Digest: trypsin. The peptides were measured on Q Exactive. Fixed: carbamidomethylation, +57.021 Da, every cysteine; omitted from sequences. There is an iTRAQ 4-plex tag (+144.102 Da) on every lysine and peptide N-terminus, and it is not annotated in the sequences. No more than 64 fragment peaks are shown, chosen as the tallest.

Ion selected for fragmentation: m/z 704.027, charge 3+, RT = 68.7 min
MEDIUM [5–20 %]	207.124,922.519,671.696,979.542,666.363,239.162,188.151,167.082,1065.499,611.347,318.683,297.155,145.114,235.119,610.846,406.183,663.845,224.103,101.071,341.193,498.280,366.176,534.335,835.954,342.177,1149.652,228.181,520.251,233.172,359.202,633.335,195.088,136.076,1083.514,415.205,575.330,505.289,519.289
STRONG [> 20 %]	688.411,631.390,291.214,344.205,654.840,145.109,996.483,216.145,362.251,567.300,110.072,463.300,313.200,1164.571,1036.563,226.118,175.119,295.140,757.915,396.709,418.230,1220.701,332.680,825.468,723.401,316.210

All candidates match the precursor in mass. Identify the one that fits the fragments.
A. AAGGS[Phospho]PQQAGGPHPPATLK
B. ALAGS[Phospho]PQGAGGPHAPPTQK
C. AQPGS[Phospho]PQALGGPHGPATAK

C. In terms of matched b and y ions, the counts are 4 for A, 3 for B and 17 for C.

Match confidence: firm
Fragment assignments:
m/z 101.071: imm(Q)
m/z 110.072: imm(H)
m/z 145.109: tag ion
m/z 188.151: a1
m/z 195.088: int(HG)
m/z 207.124: int(PH-CO)
m/z 216.145: b1
m/z 226.118: int(QP)
m/z 235.119: int(PH)
m/z 291.214: y1
m/z 297.155: int(PQA)
m/z 316.210: a2
m/z 344.205: b2
m/z 362.251: y2
m/z 463.300: y3
m/z 498.280: b4
m/z 534.335: y4
m/z 567.300: b5-H3PO4
m/z 575.330: y11^2
m/z 610.846: y12^2
m/z 611.347: y12^2 13C
m/z 631.390: y5
m/z 666.363: y13-NH3^2
m/z 688.411: y6
m/z 723.401: y14^2
m/z 757.915: y15-H3PO4^2
m/z 825.468: y7
m/z 922.519: y8
m/z 979.542: y9
m/z 1036.563: y10
m/z 1149.652: y11